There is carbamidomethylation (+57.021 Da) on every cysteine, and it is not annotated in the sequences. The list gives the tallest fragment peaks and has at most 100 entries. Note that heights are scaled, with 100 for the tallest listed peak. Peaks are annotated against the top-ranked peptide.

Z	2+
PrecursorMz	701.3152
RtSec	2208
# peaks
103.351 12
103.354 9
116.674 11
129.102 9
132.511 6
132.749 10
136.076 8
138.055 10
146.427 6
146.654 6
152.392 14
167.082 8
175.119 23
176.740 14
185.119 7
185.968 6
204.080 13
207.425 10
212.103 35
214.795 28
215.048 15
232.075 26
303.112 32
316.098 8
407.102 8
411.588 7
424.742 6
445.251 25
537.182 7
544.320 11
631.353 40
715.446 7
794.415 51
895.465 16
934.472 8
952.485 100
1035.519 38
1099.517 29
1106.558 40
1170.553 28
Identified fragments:
y1 +R 175.12
y5 445.25
y6 +V 544.32
y7 +S 631.35
y8 +Y 794.42
y9 +T 895.47
y10 +G 952.49
y11 +M[Oxidation] 1099.52
y12 +A 1170.55
b2 +AC 232.08
b3 +A 303.11
y10-H2O 934.47
y11-CH4SO 1035.52
y12-CH4SO 1106.56
a2 204.08
Imm-Y 136.08
Call: ACAM[Oxidation]GTYSVGGGVR (firm, 99%)
Modifications: oxidation on M4 | Molecular formula: C56H92N18O20S2 | Mass error: -1.3 ppm | Intensity explained: 66% | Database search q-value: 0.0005 | Protein match: UPF0577 protein KIAA1324-like (AWC38_SpisGene5271, A0A2B4SJ47) | Taxon: Stylophora pistillata | Measured neutral mass: 1400.616 Da | Stretches of unproven order: A1-C2, G10-V13

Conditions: The sample was taken from Stylophora pistillata. Experimental condition: material: skeleton (cleaned skeletal powder); treatment: BS3 cross-linking; extract: EDTA-soluble skeletal organic matrix. Cleavage enzyme: trypsin. Spectra from Q Exactive HF.